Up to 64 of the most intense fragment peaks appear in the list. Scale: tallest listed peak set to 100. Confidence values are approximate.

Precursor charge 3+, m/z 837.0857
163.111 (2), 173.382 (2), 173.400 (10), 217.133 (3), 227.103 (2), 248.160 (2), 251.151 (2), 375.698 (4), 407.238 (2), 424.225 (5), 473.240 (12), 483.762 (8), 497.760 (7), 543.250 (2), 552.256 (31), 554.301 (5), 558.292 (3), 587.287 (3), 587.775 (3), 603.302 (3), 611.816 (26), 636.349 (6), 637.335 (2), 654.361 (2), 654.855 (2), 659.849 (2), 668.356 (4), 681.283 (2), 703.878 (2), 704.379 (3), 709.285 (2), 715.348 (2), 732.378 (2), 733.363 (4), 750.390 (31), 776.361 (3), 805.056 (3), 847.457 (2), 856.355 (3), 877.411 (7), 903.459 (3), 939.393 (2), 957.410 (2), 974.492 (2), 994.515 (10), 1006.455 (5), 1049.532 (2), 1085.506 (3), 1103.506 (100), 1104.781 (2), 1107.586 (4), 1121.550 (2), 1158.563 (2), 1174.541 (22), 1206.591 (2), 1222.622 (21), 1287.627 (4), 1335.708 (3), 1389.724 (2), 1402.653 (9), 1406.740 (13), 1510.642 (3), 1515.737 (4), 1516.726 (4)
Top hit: LHGVTQNPFLDLAPETW(diox)YFTK
Est. probability: 90%
Other contenders: none in contention
PTMs: dioxidation on W17
Molecular formula: C118H169N27O34
Calculated mass: 2508.2325 Da
Precursor mass error: +1.1 ppm
Matched intensity: 85%
Cleavages seen: 15 of 20
Source protein: Bacterial extracellular solute-binding protein (FEAC_09250, A0A0D8FVB3)
Organism: Ferrimicrobium acidiphilum
Residues whose order the peaks leave open: L1-H2, G3-V4, T5-Q6, Y18-F19, T20-K21
Annotated peaks:
163.111 2 ?
173.382 2 ?
173.400 10 ?
217.133 3 ?
227.103 2 int. PE
248.160 2 y2
251.151 2 b2
375.698 4 b7^2+
407.238 2 b4
424.225 5 b8^2+
473.240 12 int. PFLD
483.762 8 ?
497.760 7 b9^2+
543.250 2 y8-H2O^2+
552.256 31 y8^2+
554.301 5 b10^2+
558.292 3 y4
587.287 3 ?
587.775 3 y9^2+
603.302 3 b11-NH3^2+
611.816 26 b11^2+
636.349 6 b6
637.335 2 ?
654.361 2 ?
654.855 2 ?
659.849 2 b12-NH3^2+
668.356 4 b12^2+
681.283 2 ?
703.878 2 b13^2+
704.379 3 b13^2+ iso1
709.285 2 int. PETW(diox)Y
715.348 2 ?
732.378 2 b7-H2O
733.363 4 b7-NH3
750.390 31 b7
776.361 3 y5
805.056 3 ?
847.457 2 ?
856.355 3 int. PETW(diox)YF
877.411 7 y6
903.459 3 ?
939.393 2 ?
957.410 2 ?
974.492 2 ?
994.515 10 b9
1006.455 5 y7
1049.532 2 ?
1085.506 3 ?
1103.506 100 y8
1104.781 2 ?
1107.586 4 b10
1121.550 2 y19-NH3^2+
1158.563 2 ?
1174.541 22 y9
1206.591 2 ?
1222.622 21 b11
1287.627 4 y10
1335.708 3 b12
1389.724 2 b13-NH3
1402.653 9 y11
1406.740 13 b13
1510.642 3 ?
1515.737 4 y12
1516.726 4 ?

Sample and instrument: Source species: Ferrimicrobium acidiphilum DSM 19497. The peptides result from digestion with trypsin. Setup: Orbitrap Fusion, HCD.